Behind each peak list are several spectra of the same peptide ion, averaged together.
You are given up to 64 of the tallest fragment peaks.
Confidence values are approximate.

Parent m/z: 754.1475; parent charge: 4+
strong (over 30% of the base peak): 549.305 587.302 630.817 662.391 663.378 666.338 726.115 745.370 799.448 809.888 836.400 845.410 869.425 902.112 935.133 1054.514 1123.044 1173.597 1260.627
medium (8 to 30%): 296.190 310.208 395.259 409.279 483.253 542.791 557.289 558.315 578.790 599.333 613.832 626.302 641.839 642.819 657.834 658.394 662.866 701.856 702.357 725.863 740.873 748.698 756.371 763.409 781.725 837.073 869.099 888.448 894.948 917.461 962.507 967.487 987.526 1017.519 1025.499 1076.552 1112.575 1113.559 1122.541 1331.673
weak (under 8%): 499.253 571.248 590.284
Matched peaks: 549.31 -> y4, 662.39 -> y5 +L, 799.45 -> y6 +H, 962.51 -> y7 +Y, 1076.55 -> y8 +N, 1173.60 -> y9 +P, 587.30 -> y9(2+), 1260.63 -> y10 +S, 630.82 -> y10(2+), 1331.67 -> y11 +A, 666.34 -> y11(2+), 701.86 -> y12(2+) +A, 745.37 -> y13(2+) +S, 809.89 -> y14(2+) +E, 845.41 -> y15(2+) +A, 894.95 -> y16(2+) +V, 1025.50 -> y19(2+) +GGF, 1122.54 -> y21(2+) +HG, 748.70 -> y21(3+), 781.73 -> y22(3+) +V, 869.10 -> y24(3+) +VY, 902.11 -> y25(3+) +V, 935.13 -> y26(3+) +V, 967.49 -> y27(3+) +P, 725.86 -> y27(4+), 310.21 -> b3 +LPV, 409.28 -> b4 +V, 662.87 -> b13(2+), 578.79 -> y9-NH3(2+), 657.83 -> y11-NH3(2+), 836.40 -> y15-H2O(2+), 1017.52 -> b21-H2O(2+), 296.19 -> internal PVV, 395.26 -> internal PVVV, 499.25 -> internal VYVH, 558.32 -> internal PVVVY, 702.36 -> y12(2+)+i, 726.12 -> y27(4+)+i, 869.43 -> y24(3+)+i
Top candidate: LPVVVYVHGGGFVAESAASPNYHLFLNR (0.99)
Modified residues: none; Chemical formula: C141H209N37O37; Theoretical neutral mass: 3012.5610 Da; Residues the ladder does not order: V5-Y6, H8-G9, G10-F12, F25-R28

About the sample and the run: The sample was obtained from Zea mays. Fragmentation type: CID.